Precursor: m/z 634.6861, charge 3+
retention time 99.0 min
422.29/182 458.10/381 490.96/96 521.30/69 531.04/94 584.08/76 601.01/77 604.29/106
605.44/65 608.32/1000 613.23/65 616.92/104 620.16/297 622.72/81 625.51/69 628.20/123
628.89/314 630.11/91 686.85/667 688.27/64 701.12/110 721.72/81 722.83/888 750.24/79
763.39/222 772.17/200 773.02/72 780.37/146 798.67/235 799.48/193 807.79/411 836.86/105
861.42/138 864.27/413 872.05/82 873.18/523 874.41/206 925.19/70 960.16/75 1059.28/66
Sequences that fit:
1. (+229.16)-IDNDRVVC(+57.02)AVATALR [99%]
Modifications: a TMT 6/10/11-plex tag on the N-terminus and carbamidomethylation on C8 | Molecular formula: C77[13C]4H141N24[15N]O25S | Theoretical neutral mass: 1901.0356 Da | Mass error: +0.5 ppm | Bonds covered: 12 of 14 | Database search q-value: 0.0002 | Protein: Catenin delta-2 (Ctnnd2, O35927) | Residues: 925-939 | Taxon: Mus musculus | Order not fixed by the main ion series: N3-D4, A9-V10
Fragment annotation:
422.29/182(b5++ or y8-H2O++) 458.10/381(b2) 490.96/96(none) 521.30/69(none) 531.04/94(y5) 584.08/76(none) 601.01/77(b8++) 604.29/106(none)
605.44/65(none) 608.32/1000(y11++) 613.23/65(y6-NH3) 616.92/104(none) 620.16/297(none) 622.72/81(none) 625.51/69(none) 628.20/123(none)
628.89/314(p-H2O+++) 630.11/91(none) 686.85/667(none) 688.27/64(none) 701.12/110(y7) 721.72/81(b11++) 722.83/888(y13++) 750.24/79(none)
763.39/222(b12-H2O++) 772.17/200(b12++) 773.02/72(none) 780.37/146(y14++) 798.67/235(b13-H2O++) 799.48/193(none) 807.79/411(b13++) 836.86/105(none)
861.42/138(y8) 864.27/413(b14++) 872.05/82(none) 873.18/523(none) 874.41/206(none) 925.19/70(b6-NH3) 960.16/75(y9) 1059.28/66(y10)

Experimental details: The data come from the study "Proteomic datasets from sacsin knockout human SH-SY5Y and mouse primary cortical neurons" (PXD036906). The biological material was derived from Mus musculus. Digest: trypsin. The technique used to fragment the peptides was CID. MS2 resolution: low (0.5 m/z tolerance).